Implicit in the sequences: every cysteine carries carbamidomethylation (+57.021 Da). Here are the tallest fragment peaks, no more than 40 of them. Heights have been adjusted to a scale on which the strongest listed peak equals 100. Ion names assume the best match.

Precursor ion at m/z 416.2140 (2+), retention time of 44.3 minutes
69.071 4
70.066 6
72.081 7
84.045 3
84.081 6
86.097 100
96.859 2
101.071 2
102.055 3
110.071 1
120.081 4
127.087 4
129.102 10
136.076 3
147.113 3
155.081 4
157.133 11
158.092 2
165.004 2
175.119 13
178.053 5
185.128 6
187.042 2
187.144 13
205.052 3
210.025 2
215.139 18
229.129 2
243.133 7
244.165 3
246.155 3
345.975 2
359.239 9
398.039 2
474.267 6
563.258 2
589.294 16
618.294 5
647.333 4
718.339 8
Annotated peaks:
mz,ion
175.119,y(1)
246.155,y(2)
359.239,y(3)
474.267,y(4)
589.294,y(5)
718.339,y(6)
243.133,b(2)
158.092,y(1)-NH3
229.129,y(2)-NH3
215.139,a(2)
157.133,int LA-CO
185.128,int LA
84.045,imm. E-H2O
86.097,imm. L/I
102.055,imm. E
Peptide: IEDDLAR 99%
Modified residues: none
Chemical formula: C34H58N10O14
Calculated mass: 830.4134 Da
Backbone bonds with an ion: 6 of 6
Protein's organism: Pseudomonas aeruginosa

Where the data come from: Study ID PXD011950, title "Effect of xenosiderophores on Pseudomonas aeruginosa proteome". Sample from Pseudomonas aeruginosa PAO1. The sample: strain: PAO1; material: cell lysate; medium: iron-starvation medium. The proteins had been digested by trypsin. Instrument | Q Exactive.